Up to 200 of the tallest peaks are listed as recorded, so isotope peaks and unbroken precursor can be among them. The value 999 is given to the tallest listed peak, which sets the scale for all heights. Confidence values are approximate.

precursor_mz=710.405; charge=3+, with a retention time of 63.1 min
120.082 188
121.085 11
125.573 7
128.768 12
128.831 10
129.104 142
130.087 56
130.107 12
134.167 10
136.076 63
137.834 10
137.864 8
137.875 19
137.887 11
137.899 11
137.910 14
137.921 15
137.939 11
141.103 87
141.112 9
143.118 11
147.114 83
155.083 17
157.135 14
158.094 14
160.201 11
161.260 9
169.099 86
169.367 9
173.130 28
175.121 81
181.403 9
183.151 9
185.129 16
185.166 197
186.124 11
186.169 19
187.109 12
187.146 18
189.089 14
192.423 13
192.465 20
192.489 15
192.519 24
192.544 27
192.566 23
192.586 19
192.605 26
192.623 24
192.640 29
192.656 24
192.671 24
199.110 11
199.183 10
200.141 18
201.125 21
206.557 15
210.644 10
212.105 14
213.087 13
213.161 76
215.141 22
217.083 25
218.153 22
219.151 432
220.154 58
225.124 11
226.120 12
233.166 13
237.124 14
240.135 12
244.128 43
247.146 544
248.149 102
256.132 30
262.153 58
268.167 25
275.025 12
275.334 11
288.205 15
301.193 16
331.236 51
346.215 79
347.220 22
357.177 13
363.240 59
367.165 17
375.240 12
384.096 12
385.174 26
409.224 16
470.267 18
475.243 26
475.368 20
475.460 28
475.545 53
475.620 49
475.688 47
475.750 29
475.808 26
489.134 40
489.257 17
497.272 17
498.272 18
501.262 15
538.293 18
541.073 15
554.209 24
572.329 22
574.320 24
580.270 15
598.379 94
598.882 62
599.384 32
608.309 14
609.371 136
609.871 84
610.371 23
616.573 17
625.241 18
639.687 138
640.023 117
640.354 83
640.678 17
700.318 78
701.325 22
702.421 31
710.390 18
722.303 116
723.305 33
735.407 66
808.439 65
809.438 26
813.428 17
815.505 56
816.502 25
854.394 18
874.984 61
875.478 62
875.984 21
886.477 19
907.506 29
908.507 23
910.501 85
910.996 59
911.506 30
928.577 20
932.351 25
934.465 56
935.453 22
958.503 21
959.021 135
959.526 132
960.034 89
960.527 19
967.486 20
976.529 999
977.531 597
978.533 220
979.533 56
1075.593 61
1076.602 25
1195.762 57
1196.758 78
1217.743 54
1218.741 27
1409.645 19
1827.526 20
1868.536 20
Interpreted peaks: y1-H2O at 129.10 | y1-NH3 at 130.09 | y1-H2O isotope at 130.11 | y1 at 147.11 | a2 at 185.17 | a2 isotope at 186.17 | y2-H2O at 200.14 | y2-NH3 at 201.13 | b2 at 213.16 | y2 at 218.15 | y3 at 331.24 | b4-H2O at 363.24 | y5 at 574.32 | y11^2 at 598.38 | y11^2 isotope at 598.88 | y11^2 2nd isotope at 599.38 | y18^3 at 639.69 | y18^3 isotope at 640.02 | y18^3 2nd isotope at 640.35 | y6 at 702.42 | y7 at 815.51 | y7 isotope at 816.50 | y16^2 at 874.98 | y16^2 isotope at 875.48 | y16^2 2nd isotope at 875.98 | y17^2 at 910.50 | y17^2 isotope at 911.00 | y8 at 928.58 | b9 at 934.47 | y18^2 at 959.02 | y18^2 isotope at 959.53 | y18^2 2nd isotope at 960.03 | y11 at 1195.76 | y11 isotope at 1196.76
Peptide call: VLPASELSDPGLLLKQDLAK with a sodium ion in place of a proton (+21.982 Da); the site is not settled
Est. probability: 90%

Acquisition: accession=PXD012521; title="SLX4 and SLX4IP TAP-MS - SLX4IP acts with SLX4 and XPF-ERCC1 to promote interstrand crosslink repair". Sample origin: Homo sapiens. The sample: strain: HEK293T; material: cells; genotype: stable expression of C-terminal SFB-tagged SLX4IP; treatment: untreated; extract: tandem affinity purification (streptavidin and S-protein beads). Digestion: trypsin. How were the spectra acquired? On Q Exactive, using HCD.